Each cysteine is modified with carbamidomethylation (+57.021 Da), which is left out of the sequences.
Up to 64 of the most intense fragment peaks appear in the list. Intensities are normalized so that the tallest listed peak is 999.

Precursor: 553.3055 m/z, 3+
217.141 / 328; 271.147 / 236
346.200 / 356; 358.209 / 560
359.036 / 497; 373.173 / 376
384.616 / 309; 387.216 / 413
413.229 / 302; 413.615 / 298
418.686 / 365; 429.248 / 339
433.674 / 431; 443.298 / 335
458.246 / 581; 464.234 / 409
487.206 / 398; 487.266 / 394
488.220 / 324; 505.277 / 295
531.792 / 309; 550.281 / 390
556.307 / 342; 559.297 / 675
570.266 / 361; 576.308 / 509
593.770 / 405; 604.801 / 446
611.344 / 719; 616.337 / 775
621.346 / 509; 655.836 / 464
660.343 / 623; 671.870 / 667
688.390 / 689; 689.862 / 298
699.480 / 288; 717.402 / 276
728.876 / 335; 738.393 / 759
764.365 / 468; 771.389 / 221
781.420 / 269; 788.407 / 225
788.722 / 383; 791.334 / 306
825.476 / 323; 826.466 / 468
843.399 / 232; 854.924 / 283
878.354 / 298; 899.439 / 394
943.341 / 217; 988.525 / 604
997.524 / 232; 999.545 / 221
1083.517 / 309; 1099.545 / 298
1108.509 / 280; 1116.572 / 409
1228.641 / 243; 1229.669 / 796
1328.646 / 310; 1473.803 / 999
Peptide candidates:
1. ALMLIQYHLTQQAK (0.99)
Formula: C75H124N20O20S | Theoretical neutral mass: 1656.9021 Da | Bond coverage: 8 of 13 | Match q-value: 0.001 | Termini: one end was not made by the enzyme | Order not fixed by the main ion series: A1-L2, L9-Q11, Q12-K14
Ions assigned: {"1473.803": "y12", "1229.669": "y10", "688.390": "y6", "671.870": "y11^2", "988.525": "y8", "1116.572": "y9", "550.281": "y9-NH3^2", "346.200": "y3", "429.248": "b4", "728.876": "y12-NH3^2", "413.229": "y7^2", "1099.545": "y9-NH3"}

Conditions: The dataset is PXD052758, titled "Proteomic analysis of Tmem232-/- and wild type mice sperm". The biological material was derived from Mus musculus. Sample details: material: sperm from caudal epididymis; time: 8 weeks old; multiplexed genotypes: Tmem232 knockout and wild type. The proteins were cleaved with trypsin. Measured on timsTOF Pro. Fragment peaks have been charge-reduced to 1+ wherever their charge could be determined.